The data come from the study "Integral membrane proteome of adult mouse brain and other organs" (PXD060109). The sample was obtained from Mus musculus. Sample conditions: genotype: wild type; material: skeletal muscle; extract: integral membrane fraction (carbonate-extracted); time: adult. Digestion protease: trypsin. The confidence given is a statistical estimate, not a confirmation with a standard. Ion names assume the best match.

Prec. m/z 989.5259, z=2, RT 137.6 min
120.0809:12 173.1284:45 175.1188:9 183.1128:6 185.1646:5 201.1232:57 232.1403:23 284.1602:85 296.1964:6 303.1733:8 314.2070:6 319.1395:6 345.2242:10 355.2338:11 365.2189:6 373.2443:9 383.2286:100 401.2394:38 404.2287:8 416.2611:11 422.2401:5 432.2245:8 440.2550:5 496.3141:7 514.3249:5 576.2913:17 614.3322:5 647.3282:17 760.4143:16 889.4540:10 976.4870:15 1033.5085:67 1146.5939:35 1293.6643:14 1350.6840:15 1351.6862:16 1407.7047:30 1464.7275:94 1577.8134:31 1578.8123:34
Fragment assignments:
175.1188 → y1
232.1403 → y2
345.2242 → y3
416.2611 → y4
576.2913 → y5
647.3282 → y6
760.4143 → y7
889.4540 → y8
976.4870 → y9
1033.5085 → y10
1146.5939 → y11
1293.6643 → y12
1350.6840 → y13
1407.7047 → y14
1464.7275 → y15
1577.8134 → y16
201.1232 → b2
401.2394 → b4
514.3249 → b5
183.1128 → b2-18
284.1602 → b3-18
383.2286 → b4-18
496.3141 → b5-18
173.1284 → a2
373.2443 → a4
296.1964 → internal ITV-18
314.2070 → internal ITV
319.1395 → internal GGGF
120.0809 → F immonium
1351.6862 → y13 isotope
1578.8123 → y16 isotope
Best match: SITVIGGGFLGSELAC[Carbamidomethyl]ALGR - 0.99
Molecular formula: C86H144N24O27S
Theoretical neutral mass: 1977.0353 Da
Cleavages seen: 17 of 19
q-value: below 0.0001
Protein's organism: Mus musculus